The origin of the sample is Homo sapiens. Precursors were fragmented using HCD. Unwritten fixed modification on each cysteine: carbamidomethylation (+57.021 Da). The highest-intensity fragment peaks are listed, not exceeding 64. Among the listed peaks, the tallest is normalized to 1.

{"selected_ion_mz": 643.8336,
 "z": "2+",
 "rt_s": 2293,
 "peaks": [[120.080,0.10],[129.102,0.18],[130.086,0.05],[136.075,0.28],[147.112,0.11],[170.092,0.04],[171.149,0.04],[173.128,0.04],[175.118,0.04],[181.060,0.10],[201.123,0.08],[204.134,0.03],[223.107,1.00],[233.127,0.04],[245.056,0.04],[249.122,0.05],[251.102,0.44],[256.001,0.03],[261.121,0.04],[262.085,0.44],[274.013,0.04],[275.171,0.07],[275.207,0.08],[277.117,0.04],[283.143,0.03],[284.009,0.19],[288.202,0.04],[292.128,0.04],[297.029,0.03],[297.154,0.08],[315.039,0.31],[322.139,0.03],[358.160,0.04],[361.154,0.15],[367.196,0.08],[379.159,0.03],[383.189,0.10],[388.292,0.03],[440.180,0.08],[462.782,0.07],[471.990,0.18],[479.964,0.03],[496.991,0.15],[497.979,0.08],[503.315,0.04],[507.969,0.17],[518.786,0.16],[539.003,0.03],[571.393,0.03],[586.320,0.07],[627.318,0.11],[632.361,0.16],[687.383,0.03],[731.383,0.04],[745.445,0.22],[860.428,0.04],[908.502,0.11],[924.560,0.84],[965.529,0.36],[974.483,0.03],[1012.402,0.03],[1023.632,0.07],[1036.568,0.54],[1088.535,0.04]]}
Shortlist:
- SYAGYIEDLKK	confident
Calculated monoisotopic mass: 1285.6554 Da | Mass error: -2.2 ppm | From protein: Sodium/potassium-transporting ATPase subunit beta-3 (ATP1B3, P54709) | Order taken from the database: S1-Y2
Explained peaks: y1 (147.112) | y2 (275.207) | y3 (388.292) | y4 (503.315) | y5 (632.361) | y6 (745.445) | y7 (908.502) | y8 (965.529) | y9 (1036.568) | y9²⁺ (518.786) | b2 (251.102) | b3 (322.139) | b4 (379.159) | y1-H2O (129.102) | y1-NH3 (130.086) | b4-H2O (361.154) | a2 (223.107) | int(YAG) (292.128) | int(IED) (358.160) | imm Y (136.075)